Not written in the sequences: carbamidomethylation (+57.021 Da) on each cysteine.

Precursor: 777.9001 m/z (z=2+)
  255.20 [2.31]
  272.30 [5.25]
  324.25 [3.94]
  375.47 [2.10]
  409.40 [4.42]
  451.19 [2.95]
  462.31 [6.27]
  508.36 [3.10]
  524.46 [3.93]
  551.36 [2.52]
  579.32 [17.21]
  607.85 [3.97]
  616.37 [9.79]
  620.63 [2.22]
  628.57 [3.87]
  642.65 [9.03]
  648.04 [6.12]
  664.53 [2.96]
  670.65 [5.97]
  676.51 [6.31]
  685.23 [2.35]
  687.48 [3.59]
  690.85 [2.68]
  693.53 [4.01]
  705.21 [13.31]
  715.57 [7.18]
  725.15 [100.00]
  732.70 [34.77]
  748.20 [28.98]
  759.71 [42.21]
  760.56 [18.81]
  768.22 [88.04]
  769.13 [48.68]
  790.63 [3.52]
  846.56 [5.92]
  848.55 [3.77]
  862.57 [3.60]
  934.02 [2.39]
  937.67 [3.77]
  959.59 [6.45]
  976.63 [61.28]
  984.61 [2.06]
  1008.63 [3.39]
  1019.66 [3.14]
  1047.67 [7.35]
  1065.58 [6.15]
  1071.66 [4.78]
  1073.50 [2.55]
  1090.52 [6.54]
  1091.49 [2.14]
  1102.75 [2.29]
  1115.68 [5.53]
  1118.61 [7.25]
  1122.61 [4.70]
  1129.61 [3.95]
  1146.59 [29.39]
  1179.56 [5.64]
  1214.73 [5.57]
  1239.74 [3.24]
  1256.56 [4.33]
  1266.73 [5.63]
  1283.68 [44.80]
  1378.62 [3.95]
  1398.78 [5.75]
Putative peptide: YCVRPNTGVVHPR
P(correct): 99%
Mods: only the fixed ones
Elemental formula: C67H107N23O18S
Monoisotopic mass: 1553.7885 Da
Precursor error: -1.8 ppm
Explained intensity: 33%
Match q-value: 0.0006
Protein match: Vesicle-associated protein 1-2 (PVA12, Q9SHC8)
Protein positions: 49-61
Measured neutral mass: 1553.786 Da
Residues whose order the peaks leave open: Y1-C2, V3-R4, N6-T7, G8-V9, P12-R13
Assignments: 255.20 [y2-NH3], 272.30 [y2], 324.25 [b2], 409.40 [y3], 508.36 [y4], 551.36 [a4], 579.32 [b4], 616.37 [y11²⁺], 642.65 [b11²⁺], 664.53 [y6], 676.51 [b5], 862.57 [y8-NH3], 959.59 [y9-NH3], 976.63 [y9], 1047.67 [b9], 1115.68 [y10-NH3], 1118.61 [a10], 1129.61 [b10-NH3], 1146.59 [b10], 1214.73 [y11-NH3], 1266.73 [b11-NH3], 1283.68 [b11]

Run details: Sample organism: Arabidopsis thaliana. Digestion enzyme: trypsin. Tandem mass spectra were obtained on LTQ Orbitrap Velos. Fragments were measured at unit resolution, so match them within 0.5 m/z.